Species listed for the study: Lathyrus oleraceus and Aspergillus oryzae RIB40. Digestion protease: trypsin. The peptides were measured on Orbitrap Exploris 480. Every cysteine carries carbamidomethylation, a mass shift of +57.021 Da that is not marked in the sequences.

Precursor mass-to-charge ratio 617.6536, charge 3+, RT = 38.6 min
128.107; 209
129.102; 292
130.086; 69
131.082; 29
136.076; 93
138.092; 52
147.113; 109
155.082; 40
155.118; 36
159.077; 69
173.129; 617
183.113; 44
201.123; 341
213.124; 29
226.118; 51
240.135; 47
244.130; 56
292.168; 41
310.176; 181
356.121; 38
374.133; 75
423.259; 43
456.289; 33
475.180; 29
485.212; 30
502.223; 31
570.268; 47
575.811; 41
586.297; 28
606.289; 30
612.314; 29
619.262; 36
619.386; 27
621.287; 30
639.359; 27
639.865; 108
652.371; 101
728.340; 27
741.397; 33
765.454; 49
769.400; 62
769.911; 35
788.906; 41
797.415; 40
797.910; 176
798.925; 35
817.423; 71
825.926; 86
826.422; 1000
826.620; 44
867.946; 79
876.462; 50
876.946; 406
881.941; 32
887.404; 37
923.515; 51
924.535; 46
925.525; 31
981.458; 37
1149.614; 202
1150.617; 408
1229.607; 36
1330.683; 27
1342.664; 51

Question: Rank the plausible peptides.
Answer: VTGGGSDKPEGTLGTALYK
Confidence: confident

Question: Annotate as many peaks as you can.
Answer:
- 129.102: y1-H2O
- 130.086: y1-NH3
- 136.076: immonium Y
- 147.113: y1
- 173.129: a2
- 183.113: b2-H2O
- 201.123: b2
- 240.135: b3-H2O
- 292.168: y2-H2O
- 310.176: y2
- 423.259: y3
- 639.359: y12(2+)
- 652.371: y6
- 765.454: y7
- 788.906: y16-NH3(2+)
- 797.415: y16(2+)
- 817.423: y17-NH3(2+)
- 825.926: y17(2+)
- 867.946: y18-NH3(2+)
- 923.515: y9
- 1149.614: y11

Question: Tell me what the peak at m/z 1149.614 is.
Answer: Identity of m/z 1149.614: y11 - the last 11 residues (PEGTLGTALYK), charge 1+.

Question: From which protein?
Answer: DNA, SC001 (AO090001000221, Q2UNV1, Aspergillus oryzae), residues 199 to 217.

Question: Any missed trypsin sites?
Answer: The peptide contains none.